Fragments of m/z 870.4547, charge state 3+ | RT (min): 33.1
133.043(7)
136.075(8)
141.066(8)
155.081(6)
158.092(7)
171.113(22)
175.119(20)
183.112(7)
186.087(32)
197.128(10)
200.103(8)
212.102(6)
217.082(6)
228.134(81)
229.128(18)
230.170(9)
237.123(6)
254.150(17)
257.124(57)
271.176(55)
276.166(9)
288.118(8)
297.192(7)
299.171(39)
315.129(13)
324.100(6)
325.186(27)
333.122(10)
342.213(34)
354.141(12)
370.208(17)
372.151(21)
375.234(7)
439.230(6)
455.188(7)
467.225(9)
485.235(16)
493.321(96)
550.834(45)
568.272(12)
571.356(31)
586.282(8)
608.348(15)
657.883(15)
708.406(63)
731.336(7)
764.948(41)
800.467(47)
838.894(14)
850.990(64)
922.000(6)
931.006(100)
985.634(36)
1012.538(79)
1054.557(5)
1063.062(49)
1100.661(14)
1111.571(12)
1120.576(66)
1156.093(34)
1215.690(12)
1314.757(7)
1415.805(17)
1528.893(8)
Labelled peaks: 175.12 [y_1 +R] | 276.17 [y_2 +T] | 375.23 [y_3 +V] | 571.36 [y_5 +PV] | 985.63 [y_7 +GK[+229.1629]] | 493.32 [y_7++] | 1100.66 [y_8 +D] | 550.83 [y_8++] | 1215.69 [y_9 +D] | 608.35 [y_9++] | 1314.76 [y_10 +V] | 657.88 [y_10++] | 1415.81 [y_11 +T] | 708.41 [y_11++] | 1528.89 [y_12 +I] | 764.95 [y_12++] | 800.47 [y_13++ +A] | 850.99 [y_14++ +T] | 931.01 [y_15++ +C[+57.0215]] | 1012.54 [y_16++ +Y] | 1063.06 [y_17++ +T] | 1120.58 [y_18++ +D] | 1156.09 [y_19++ +A] | 171.11 [b_2 +LG] | 228.13 [b_3 +G] | 299.17 [b_4 +A] | 370.21 [b_5 +A] | 485.24 [b_6 +D] | 586.28 [b_7 +T] | 158.09 [y_1-NH3] | 922.00 [y_15-H2O++] | 1054.56 [y_17-NH3++] | 1111.57 [y_18-H2O++] | 467.23 [b_6-H2O] | 568.27 [b_7-H2O] | 731.34 [b_8-H2O] | 271.18 [a_4] | 342.21 [a_5] | 186.09 [int. GGA] | 197.13 [int. PV] | 200.10 [int. GAA] | 217.08 [int. DT] | 257.12 [int. GGAA] | 288.12 [int. ADT] | 315.13 [int. GAAD] | 324.10 [int. YC[+57.0215]] | 333.12 [int. C[+57.0215]TA] | 133.04 [Imm-C(cam)] | 136.08 [Imm-Y] | 230.17 [whole tag]
Likeliest peptide: LGGAADTYC[+57.0215]TAITVDDGK[+229.1629]PVVTR
Reliability: 99%
Modified residues: carbamidomethylation on C9 and a TMT 6/10/11-plex tag on K18; Formula: C109[13C]4H186N29[15N]O38S; Precursor error: +2.0 ppm; Intensity explained: 90%; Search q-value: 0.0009; Order not shown by the fragments: L1-G2, G17-K18, P19-V20

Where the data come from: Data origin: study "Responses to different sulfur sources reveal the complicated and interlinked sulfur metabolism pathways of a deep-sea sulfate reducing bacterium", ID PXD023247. This sample is of Oceanidesulfovibrio marinus origin. Cells lysed by sonication in 8 M urea; reduced, alkylated, trypsin digested; TMT labelled, pooled; high-pH reverse-phase fractionation; nanoLC-MS/MS on Q Exactive Plus, NSI positive mode, data-dependent acquisition. Experimental condition: run type: fraction series; strain: CS1; material: cells. Digest: trypsin. Acquired on Q Exactive Plus with HCD.